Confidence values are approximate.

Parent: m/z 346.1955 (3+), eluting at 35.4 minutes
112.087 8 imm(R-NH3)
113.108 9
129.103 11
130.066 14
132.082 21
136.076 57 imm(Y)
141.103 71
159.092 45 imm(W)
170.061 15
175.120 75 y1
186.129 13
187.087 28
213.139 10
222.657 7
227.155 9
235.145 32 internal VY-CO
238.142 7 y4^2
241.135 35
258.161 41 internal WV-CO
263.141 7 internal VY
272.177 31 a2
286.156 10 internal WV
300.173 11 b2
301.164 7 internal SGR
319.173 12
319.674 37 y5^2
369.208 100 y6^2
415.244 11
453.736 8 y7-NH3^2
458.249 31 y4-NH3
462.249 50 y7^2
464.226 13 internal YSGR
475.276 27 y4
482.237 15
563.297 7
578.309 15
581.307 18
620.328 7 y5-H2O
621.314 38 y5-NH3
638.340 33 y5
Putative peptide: LWVYSGRR
Match probability: 99%
PTMs: none
Formula: C48H73N15O11
Share of listed intensity explained: 68%
Neutral mass: 1035.565 Da

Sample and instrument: Organism: Homo sapiens. Proteolytic enzyme: trypsin. Fragmentation = HCD.